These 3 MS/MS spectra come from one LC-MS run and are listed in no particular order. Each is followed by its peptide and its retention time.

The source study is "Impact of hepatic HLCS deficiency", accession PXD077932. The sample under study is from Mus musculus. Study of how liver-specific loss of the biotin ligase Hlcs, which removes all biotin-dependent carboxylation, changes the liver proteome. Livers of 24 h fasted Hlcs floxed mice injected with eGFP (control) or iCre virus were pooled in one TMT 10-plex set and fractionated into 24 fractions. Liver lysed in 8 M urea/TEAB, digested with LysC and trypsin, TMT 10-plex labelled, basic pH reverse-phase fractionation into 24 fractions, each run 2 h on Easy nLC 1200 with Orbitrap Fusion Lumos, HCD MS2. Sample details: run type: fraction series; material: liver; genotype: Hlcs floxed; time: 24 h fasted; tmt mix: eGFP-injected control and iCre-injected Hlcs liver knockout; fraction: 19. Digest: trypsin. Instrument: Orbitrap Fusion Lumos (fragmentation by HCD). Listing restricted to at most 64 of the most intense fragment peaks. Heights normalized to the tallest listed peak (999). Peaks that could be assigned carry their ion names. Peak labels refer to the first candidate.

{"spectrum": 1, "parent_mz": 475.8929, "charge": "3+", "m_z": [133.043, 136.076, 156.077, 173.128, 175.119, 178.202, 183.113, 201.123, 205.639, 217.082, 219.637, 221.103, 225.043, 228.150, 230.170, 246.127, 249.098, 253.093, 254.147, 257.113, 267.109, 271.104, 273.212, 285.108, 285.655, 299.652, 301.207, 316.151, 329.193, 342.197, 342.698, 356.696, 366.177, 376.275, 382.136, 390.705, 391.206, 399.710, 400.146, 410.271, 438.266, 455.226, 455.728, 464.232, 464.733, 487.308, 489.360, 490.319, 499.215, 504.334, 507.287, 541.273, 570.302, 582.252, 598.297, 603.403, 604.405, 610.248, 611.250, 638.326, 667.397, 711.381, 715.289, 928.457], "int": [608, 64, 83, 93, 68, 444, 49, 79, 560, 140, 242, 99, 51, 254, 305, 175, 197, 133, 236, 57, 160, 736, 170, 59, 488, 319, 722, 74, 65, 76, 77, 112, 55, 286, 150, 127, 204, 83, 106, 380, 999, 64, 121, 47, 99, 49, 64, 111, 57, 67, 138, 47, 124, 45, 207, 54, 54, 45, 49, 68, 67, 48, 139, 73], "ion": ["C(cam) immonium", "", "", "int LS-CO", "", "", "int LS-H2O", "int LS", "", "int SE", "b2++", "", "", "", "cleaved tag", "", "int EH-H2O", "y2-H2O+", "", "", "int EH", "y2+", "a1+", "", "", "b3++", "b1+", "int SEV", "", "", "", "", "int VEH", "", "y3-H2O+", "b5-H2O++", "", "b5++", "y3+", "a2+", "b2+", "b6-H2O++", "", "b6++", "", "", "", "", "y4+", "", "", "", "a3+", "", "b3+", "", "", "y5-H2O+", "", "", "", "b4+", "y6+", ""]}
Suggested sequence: (tmt)-AHC(cam)LSEVEHD (prob. 99%)
Recorded at 28.2 min

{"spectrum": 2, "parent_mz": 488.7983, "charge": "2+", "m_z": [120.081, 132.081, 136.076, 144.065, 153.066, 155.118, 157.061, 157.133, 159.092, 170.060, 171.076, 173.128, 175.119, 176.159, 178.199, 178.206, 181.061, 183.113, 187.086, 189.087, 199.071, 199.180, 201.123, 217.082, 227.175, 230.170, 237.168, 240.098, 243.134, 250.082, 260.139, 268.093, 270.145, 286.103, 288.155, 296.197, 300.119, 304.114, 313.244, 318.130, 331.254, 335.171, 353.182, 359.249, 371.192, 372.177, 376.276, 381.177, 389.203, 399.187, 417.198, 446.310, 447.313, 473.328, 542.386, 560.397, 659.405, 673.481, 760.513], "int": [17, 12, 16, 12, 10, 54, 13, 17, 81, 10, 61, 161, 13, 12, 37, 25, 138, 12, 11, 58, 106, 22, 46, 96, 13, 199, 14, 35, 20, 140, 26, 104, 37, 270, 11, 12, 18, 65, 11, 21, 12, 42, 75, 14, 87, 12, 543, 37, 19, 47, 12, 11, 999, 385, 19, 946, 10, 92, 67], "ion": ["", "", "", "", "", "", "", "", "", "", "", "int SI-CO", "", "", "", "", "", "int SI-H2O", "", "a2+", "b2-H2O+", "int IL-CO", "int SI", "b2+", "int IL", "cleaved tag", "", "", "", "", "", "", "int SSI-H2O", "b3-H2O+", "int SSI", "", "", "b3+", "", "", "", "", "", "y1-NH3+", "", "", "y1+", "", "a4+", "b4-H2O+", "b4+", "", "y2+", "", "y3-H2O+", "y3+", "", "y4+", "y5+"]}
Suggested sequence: ESSILAK(tmt) (prob. 98%)
Recorded at 36.3 min

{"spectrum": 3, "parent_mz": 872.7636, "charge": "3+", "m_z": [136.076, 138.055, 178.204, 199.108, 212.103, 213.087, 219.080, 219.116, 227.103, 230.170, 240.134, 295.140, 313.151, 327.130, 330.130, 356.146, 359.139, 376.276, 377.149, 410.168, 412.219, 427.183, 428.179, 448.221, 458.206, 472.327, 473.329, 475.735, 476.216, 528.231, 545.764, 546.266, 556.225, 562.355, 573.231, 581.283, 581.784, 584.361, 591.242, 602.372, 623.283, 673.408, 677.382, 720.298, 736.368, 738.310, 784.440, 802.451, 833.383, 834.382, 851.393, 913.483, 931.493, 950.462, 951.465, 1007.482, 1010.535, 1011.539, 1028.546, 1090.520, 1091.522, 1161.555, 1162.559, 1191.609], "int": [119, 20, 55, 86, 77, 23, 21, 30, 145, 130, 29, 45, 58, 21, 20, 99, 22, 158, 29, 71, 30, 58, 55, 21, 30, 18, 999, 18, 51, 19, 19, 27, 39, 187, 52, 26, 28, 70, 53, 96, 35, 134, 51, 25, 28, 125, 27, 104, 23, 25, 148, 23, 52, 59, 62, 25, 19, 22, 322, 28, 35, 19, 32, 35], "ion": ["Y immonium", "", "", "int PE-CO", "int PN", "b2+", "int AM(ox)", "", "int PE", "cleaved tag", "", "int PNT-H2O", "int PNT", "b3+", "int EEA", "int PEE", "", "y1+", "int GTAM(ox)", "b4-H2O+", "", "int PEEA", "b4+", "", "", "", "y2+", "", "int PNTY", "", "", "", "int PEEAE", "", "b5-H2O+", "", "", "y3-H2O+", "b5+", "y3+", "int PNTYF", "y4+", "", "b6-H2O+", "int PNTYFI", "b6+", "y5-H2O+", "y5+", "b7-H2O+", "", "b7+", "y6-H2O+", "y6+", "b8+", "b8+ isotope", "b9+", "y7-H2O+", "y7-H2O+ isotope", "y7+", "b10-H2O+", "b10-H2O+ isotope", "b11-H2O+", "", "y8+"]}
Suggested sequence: DPNTYFIVGTAM(ox)VYPEEAEPK(tmt) (prob. 99%)
Recorded at 65.2 min